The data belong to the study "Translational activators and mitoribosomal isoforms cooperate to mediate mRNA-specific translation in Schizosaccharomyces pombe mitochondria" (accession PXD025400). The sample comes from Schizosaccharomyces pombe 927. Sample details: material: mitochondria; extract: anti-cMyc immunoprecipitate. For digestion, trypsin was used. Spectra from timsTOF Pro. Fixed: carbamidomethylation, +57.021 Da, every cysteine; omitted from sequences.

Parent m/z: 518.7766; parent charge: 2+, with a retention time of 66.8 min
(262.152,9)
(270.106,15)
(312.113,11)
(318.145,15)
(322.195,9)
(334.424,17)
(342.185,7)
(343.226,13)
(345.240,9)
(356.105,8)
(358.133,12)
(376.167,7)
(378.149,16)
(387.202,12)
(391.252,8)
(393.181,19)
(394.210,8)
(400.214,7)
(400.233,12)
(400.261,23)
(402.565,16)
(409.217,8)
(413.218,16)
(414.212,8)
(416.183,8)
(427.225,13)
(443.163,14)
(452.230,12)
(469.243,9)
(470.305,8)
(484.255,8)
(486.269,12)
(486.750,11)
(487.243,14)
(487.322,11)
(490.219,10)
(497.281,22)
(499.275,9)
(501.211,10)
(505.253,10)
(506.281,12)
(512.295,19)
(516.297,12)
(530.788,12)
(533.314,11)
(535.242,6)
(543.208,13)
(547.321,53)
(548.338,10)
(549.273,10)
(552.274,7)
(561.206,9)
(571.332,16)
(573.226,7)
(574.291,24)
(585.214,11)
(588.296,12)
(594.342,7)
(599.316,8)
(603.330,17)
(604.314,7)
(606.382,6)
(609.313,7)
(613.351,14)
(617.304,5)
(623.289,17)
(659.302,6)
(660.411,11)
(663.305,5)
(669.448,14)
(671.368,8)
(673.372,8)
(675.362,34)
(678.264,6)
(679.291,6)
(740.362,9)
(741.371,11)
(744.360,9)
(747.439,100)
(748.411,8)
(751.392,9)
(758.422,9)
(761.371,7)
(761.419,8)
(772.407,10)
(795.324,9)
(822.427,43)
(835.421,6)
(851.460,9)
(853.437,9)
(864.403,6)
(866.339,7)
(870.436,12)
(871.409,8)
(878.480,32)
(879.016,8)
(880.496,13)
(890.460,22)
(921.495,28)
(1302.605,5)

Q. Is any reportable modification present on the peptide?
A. No modification to report.

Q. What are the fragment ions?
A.
ion	m/z
y6-NH3++	322.195
y4	400.261
y5	547.321
y6	660.411
y7	747.439
y8	878.480
b9	890.460

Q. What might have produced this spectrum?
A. SAMSIFGPVK (confidence 99%)

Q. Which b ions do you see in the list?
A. b9.